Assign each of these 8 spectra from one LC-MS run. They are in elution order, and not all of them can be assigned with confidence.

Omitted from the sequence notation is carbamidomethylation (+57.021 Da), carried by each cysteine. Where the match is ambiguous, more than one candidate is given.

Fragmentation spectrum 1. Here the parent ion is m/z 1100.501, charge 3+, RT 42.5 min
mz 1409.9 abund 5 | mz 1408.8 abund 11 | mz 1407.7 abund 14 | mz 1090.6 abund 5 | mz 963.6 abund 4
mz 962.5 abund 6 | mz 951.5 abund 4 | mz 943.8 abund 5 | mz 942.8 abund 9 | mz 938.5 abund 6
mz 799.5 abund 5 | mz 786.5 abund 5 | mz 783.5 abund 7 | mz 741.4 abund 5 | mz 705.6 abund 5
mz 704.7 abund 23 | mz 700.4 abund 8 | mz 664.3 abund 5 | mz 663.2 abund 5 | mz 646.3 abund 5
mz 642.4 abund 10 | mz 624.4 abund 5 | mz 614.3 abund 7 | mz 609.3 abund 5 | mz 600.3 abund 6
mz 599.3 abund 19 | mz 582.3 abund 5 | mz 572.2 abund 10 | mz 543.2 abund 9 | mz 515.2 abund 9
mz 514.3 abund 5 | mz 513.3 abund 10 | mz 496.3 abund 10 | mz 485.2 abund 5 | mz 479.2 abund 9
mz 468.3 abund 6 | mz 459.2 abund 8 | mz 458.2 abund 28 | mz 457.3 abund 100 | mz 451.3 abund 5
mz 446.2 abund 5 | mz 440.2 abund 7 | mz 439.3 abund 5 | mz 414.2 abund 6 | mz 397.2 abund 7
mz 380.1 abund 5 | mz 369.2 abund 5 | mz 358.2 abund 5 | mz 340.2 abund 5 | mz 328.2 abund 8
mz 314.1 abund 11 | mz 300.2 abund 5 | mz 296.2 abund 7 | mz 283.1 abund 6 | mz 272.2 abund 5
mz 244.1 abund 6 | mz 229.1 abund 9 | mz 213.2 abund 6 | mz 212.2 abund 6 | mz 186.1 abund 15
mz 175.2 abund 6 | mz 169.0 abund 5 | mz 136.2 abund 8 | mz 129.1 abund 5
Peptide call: GQNNVQGACDMGALPDTYPGYQYVKDPANR 90%
Backbone bonds with an ion: 13 of 29
Neutral mass: 3298.481 Da
Order taken from the database: G1-Q2, Q6-L14, P15-Y18, P19-Y21, P27-N29
Fragment matches: [(175.2, "y1"), (457.3, "y4"), (229.1, "y4 2+"), (572.2, "y5"), (700.4, "y6"), (799.5, "y7"), (962.5, "y8"), (1090.6, "y9"), (1407.7, "y12"), (704.7, "y12 2+"), (942.8, "y16 2+"), (186.1, "b2"), (300.2, "b3"), (414.2, "b4"), (513.3, "b5"), (439.3, "y4-H2O"), (440.2, "y4-NH3"), (169.0, "b2-NH3"), (283.1, "b3-NH3"), (397.2, "b4-NH3"), (496.3, "b5-NH3"), (624.4, "b6-NH3"), (136.2, "Y immonium"), (458.2, "y4 M+1"), (963.6, "y8 M+1"), (1408.8, "y12 M+1")]

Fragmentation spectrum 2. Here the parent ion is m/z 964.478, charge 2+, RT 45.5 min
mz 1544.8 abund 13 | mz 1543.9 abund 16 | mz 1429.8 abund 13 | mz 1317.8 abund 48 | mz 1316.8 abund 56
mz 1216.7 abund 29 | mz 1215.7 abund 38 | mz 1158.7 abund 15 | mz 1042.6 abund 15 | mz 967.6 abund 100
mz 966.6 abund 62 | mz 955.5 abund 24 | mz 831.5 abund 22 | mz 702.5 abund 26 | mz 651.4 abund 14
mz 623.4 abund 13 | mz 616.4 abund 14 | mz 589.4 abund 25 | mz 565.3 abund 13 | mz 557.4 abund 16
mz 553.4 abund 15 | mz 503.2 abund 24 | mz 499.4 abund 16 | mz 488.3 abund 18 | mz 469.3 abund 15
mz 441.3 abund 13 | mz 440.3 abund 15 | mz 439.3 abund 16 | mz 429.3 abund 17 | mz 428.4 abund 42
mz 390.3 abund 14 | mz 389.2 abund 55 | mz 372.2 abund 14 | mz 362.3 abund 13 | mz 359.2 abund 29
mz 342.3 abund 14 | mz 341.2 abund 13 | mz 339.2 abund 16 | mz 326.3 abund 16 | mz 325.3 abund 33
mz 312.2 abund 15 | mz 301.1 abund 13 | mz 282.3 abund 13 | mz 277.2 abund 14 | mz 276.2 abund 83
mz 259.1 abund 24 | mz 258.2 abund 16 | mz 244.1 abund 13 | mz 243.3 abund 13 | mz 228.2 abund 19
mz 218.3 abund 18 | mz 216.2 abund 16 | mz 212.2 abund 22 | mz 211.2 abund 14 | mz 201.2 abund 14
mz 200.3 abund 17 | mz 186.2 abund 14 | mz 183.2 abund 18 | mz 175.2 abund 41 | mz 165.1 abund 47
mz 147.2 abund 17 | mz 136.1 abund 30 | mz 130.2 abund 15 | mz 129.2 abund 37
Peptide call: not identified
Neutral mass: 1926.941 Da

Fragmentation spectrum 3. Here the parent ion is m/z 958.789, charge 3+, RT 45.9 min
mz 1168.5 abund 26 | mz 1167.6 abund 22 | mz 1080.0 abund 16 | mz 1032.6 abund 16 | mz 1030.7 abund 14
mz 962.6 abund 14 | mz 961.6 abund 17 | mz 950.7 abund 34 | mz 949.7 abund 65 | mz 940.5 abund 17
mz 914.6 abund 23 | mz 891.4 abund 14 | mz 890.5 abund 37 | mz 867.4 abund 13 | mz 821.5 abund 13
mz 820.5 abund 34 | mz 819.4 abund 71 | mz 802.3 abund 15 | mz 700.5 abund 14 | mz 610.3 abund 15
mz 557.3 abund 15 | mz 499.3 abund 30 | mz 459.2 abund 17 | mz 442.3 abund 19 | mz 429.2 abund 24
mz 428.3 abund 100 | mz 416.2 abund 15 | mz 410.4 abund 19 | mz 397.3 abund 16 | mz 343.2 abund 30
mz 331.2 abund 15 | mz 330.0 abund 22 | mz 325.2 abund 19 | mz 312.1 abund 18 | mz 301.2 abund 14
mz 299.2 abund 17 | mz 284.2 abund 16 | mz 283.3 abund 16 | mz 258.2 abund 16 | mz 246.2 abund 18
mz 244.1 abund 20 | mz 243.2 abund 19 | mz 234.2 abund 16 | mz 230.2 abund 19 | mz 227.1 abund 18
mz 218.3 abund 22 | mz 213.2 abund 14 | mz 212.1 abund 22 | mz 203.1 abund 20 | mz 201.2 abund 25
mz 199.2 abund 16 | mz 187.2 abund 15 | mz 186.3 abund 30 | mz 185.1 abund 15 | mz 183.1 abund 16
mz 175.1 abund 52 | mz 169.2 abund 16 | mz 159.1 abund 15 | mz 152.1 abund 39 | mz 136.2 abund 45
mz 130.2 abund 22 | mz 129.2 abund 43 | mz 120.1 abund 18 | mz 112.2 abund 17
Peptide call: no reliable match
Neutral mass: 2873.345 Da

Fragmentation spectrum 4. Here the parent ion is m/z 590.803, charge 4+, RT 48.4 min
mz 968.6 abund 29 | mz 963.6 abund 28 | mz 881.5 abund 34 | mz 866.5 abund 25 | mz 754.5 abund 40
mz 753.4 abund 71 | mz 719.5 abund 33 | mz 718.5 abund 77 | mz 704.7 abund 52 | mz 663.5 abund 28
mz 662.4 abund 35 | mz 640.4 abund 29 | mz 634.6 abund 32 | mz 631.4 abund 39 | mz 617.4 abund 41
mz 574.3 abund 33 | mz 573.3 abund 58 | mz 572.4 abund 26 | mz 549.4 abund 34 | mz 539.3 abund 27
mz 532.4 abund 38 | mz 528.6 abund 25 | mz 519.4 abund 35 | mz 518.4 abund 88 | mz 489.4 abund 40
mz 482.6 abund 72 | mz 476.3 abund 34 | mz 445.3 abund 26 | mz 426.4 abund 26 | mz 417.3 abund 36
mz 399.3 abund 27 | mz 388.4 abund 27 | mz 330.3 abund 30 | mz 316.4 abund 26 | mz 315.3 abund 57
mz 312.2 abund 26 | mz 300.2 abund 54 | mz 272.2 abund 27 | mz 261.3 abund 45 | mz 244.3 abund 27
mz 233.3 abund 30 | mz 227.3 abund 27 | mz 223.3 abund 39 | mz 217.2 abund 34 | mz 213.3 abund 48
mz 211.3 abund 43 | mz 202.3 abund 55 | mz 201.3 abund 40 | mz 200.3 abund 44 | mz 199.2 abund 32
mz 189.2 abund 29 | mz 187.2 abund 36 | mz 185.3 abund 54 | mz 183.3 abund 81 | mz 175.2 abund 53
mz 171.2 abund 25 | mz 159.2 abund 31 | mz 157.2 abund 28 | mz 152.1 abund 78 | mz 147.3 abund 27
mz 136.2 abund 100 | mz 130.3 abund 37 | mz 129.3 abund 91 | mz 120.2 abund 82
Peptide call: unknown
Neutral mass: 2359.183 Da

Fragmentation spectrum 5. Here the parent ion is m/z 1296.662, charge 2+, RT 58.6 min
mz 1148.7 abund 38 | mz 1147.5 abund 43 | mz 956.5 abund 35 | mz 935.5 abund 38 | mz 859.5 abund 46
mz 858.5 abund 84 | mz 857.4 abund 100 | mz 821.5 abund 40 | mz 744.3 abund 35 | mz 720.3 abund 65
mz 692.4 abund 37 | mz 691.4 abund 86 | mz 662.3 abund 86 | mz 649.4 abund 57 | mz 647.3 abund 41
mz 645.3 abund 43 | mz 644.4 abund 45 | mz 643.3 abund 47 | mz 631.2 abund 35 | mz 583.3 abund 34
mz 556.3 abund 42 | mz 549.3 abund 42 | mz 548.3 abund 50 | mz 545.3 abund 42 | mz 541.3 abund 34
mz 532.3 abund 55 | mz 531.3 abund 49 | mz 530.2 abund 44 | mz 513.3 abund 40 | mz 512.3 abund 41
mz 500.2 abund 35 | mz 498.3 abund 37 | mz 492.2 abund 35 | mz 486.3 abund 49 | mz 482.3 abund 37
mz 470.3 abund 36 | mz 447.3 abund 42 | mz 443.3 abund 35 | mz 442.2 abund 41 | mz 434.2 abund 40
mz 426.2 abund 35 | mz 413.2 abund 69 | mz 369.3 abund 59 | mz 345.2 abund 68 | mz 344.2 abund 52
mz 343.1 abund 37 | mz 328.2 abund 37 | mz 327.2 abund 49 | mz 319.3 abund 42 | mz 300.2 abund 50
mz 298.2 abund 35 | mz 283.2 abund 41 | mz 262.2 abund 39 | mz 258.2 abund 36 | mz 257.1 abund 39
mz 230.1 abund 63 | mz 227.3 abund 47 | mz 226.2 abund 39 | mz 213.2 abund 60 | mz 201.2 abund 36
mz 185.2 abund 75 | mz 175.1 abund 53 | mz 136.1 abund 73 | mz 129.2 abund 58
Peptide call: no confident match
Neutral mass: 2591.309 Da

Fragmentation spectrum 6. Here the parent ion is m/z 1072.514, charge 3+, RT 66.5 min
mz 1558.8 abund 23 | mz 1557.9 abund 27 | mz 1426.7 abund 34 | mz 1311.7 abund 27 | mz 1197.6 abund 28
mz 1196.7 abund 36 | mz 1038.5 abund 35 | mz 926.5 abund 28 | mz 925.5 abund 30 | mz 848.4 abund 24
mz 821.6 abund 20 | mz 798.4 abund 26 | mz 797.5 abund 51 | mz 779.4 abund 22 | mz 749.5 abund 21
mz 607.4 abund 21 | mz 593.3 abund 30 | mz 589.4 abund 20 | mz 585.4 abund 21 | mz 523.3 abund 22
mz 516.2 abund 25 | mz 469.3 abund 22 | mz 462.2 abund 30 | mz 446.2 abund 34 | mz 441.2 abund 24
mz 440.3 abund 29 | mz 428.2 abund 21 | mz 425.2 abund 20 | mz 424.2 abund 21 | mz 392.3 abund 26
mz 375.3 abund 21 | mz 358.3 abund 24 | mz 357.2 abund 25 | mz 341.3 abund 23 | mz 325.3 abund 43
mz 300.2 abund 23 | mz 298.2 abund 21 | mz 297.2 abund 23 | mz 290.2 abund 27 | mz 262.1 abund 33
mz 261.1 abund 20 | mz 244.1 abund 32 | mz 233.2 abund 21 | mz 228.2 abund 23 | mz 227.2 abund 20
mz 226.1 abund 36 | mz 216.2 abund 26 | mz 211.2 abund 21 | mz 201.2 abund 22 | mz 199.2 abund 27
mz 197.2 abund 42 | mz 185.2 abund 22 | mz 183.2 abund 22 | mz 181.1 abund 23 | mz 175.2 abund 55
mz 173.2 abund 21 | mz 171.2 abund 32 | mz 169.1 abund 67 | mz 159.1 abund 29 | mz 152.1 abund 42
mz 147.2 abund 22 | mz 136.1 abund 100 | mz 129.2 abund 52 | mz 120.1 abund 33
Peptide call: no reliable match
Neutral mass: 3214.520 Da

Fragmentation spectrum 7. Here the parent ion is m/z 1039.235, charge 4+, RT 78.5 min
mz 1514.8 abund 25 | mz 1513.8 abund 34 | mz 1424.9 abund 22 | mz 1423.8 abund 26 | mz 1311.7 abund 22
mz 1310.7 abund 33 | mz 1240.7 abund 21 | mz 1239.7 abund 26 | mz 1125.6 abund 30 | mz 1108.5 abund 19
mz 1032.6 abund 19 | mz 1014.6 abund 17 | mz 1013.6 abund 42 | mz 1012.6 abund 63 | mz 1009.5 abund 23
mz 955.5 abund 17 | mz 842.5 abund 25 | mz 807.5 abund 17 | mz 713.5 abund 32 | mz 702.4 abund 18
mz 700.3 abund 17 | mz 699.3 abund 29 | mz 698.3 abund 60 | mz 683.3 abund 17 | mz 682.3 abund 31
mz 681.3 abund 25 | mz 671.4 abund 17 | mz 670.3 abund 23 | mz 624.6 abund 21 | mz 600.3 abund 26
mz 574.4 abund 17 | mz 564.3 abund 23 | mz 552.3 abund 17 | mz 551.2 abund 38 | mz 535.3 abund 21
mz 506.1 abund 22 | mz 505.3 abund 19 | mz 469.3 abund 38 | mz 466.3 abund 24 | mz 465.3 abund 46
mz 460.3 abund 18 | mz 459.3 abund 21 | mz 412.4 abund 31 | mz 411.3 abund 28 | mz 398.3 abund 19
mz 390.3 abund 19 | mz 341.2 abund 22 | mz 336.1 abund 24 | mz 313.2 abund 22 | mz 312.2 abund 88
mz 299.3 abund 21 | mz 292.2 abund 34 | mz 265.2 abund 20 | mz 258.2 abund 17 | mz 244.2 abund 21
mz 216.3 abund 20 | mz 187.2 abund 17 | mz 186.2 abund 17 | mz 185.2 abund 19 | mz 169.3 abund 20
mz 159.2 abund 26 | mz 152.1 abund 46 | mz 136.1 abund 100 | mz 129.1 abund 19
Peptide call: CM(+15.99)DQFPVDVYQGGAGTSVNMNTNEVLANIGLELMGHQK 90%
Backbone bonds with an ion: 17 of 37
Neutral mass: 4152.911 Da
Order taken from the database: C1-Q4, V7-D8, Y10-G13, A14-V25, H36-K38
Fragment matches: [(412.4, "y3"), (469.3, "y4"), (600.3, "y5"), (713.5, "y6"), (842.5, "y7"), (955.5, "y8"), (1012.6, "y9"), (1125.6, "y10"), (1239.7, "y11"), (1310.7, "y12"), (1423.8, "y13"), (551.2, "b4"), (698.3, "b5"), (398.3, "b6 2+"), (1009.5, "b8"), (1108.5, "b9"), (1513.8, "b13"), (129.1, "y1-H2O"), (258.2, "y2-NH3"), (681.3, "b5-NH3"), (670.3, "a5"), (136.1, "Y immonium"), (552.3, "b4 M+1"), (699.3, "b5 M+1"), (1013.6, "y9 M+1"), (1240.7, "y11 M+1"), (1311.7, "y12 M+1"), (1424.9, "y13 M+1"), (1514.8, "b13 M+1")]

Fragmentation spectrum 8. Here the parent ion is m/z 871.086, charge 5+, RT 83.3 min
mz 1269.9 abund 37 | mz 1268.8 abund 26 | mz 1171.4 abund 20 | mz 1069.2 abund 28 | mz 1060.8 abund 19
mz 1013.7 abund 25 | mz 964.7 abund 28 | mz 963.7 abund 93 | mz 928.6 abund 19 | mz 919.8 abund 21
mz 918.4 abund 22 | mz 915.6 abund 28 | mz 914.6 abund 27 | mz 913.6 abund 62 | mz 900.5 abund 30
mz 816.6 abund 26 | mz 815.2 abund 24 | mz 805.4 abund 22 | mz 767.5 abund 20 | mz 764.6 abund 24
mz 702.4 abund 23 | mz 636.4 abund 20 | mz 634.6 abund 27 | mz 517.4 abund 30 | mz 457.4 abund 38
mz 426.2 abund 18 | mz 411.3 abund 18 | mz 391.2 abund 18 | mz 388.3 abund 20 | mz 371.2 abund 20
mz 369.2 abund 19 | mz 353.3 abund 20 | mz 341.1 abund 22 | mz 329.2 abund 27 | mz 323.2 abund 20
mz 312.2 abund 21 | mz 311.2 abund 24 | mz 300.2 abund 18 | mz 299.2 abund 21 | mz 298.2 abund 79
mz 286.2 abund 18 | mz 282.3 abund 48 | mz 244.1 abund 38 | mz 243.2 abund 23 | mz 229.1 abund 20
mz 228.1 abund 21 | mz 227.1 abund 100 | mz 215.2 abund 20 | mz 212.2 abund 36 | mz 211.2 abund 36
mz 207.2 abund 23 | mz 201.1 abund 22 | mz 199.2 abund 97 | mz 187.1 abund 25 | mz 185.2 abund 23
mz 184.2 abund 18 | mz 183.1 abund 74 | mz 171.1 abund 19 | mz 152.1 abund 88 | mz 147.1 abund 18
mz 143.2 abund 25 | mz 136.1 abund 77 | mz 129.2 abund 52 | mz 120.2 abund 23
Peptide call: no confident match
Neutral mass: 4350.394 Da

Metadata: The sample material stems from Escherichia coli. Clinical Escherichia coli and Klebsiella pneumoniae isolates were profiled by whole genome sequencing, broth microdilution susceptibility testing and shotgun proteomics to see which antimicrobial resistance proteins can be detected by LC-MS/MS and explain resistance to beta-lactams, aminoglycosides and fluoroquinolones. Protein abundances, including porins, were compared between resistant and susceptible isolates. Experimental condition: material: cell pellet; medium: Mueller-Hinton II broth; time: overnight culture. The proteins had been digested by trypsin. The peptide ions were fragmented by HCD; the mass spectrometer was Orbitrap Fusion Lumos. The fragment scans are low resolution (about ±0.5 m/z).